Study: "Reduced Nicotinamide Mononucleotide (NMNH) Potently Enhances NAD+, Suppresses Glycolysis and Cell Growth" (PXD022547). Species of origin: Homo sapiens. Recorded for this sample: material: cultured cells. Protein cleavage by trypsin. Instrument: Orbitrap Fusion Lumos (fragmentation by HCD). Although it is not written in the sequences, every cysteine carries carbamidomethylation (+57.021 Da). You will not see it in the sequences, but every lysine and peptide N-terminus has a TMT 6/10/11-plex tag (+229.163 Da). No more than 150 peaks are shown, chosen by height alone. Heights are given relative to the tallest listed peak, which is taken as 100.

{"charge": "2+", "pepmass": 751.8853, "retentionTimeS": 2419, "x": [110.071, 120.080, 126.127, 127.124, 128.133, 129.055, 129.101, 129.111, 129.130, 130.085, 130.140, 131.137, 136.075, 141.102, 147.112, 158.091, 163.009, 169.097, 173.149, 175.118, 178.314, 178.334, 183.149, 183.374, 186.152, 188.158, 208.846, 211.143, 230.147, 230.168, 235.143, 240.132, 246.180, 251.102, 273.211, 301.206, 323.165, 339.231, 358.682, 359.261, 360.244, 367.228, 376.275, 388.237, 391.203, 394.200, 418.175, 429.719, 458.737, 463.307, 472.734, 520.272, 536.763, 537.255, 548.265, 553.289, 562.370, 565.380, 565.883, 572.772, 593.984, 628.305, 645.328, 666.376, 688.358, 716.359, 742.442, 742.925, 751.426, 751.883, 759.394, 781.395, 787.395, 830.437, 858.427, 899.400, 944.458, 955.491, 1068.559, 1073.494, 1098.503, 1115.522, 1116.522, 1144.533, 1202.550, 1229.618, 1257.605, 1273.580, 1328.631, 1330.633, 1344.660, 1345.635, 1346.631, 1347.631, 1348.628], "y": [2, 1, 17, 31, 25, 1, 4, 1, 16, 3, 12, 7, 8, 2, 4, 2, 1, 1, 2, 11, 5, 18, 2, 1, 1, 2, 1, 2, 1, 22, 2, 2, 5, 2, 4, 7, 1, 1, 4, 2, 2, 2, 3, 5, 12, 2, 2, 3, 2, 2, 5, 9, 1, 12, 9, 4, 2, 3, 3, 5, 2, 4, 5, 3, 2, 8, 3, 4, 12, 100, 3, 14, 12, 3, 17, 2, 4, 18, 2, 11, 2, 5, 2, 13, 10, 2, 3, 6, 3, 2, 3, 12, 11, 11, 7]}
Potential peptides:
1. ASCPAAAPLMER (99%)
PTMs: only the fixed ones | Formula: C60[13C]4H108N17[15N]O19S2 | Mass error: -1.6 ppm | Explained intensity: 60% | Bonds covered: 10 of 11 | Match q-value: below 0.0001 | Protein: Phosphopantothenoylcysteine decarboxylase (PPCDC, Q96CD2)
Peak annotations:
mz,ion
126.127,tag reporter
127.124,tag reporter
128.133,tag reporter
129.111,imm R
129.130,tag reporter
130.140,tag reporter
131.137,tag reporter
158.091,y1-NH3
175.118,y1
230.168,cleaved tag
240.132,int(PAA)
273.211,a1
301.206,b1
360.244,a2
388.237,b2
394.200,y7++
418.175,y3-NH3
429.719,y8++
520.272,a3
548.265,b3
628.305,y5-NH3
645.328,b4
688.358,a5
716.359,b5
751.883,parent++
759.394,a6
787.395,b6
830.437,a7
858.427,b7
955.491,b8
1068.559,b9
1098.503,y10-NH3
1115.522,y10
1116.522,y10 isotope
1202.550,y11
1328.631,b11